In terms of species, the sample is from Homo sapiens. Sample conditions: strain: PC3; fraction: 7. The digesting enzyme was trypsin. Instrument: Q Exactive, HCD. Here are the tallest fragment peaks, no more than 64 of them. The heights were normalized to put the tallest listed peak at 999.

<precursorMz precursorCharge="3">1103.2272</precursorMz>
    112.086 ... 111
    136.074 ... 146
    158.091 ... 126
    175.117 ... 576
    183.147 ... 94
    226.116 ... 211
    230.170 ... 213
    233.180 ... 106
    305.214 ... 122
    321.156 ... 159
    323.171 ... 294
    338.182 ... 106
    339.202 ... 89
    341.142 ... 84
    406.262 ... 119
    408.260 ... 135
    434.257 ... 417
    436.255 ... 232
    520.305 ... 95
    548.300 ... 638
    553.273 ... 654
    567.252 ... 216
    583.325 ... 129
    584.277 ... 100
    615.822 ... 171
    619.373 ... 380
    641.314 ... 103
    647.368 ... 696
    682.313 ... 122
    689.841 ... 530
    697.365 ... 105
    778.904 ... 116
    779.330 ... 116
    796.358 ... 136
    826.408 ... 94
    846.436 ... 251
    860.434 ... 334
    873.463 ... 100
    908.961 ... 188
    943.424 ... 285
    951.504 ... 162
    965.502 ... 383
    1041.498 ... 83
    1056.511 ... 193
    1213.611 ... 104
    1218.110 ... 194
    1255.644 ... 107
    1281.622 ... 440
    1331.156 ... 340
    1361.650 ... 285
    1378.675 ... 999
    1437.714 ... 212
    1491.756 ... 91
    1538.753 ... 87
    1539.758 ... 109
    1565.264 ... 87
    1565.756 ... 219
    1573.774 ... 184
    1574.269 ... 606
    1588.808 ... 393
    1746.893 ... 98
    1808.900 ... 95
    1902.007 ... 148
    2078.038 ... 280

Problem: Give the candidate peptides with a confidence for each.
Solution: (tmtpro)-ENVPENSRPATGYPLPPQIFNESQYR
Confidence: 99%
Other candidates: none

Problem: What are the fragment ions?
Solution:
mz,ion
175.12,y1
338.18,y2
553.27,y4
682.31,y5
796.36,y6
943.42,y7
1056.51,y8
1281.62,y10
641.31,y10 2+
1378.68,y11
689.84,y11 2+
1491.76,y12
1588.81,y13
1808.90,y15
2078.04,y18
1218.11,y21 2+
1331.16,y23 2+
1437.71,y25 2+
434.26,b1
548.30,b2
647.37,b3
873.46,b5
615.82,b8 2+
778.90,b12 2+
860.43,b13 2+
908.96,b14 2+
965.50,b15 2+
158.09,y1-NH3
321.16,y2-NH3
779.33,y6-NH3
584.28,y9-NH3 2+
1361.65,y11-NH3
1213.61,b8-NH3
1539.76,b12-NH3
406.26,a1
520.31,a2
619.37,a3
226.12,internal PQ
323.17,internal PPQ
339.20,internal PQI
341.14,internal PEN
436.26,internal LPPQ
583.33,internal PPQIF
697.37,internal PPQIFN
112.09,immonium R-NH3
136.07,immonium Y
305.21,tag ion

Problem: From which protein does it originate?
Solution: Adapter SH3BGRL (SH3BGRL, O75368), residues 51 to 76.

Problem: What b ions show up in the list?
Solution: b1, b2, b3, b5, b8, b12, b13, b14 and b15.

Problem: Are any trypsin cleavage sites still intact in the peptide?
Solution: None present.

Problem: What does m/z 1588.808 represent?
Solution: m/z 1588.808 = y13; the last 13 residues (PLPPQIFNESQYR), charge 1+.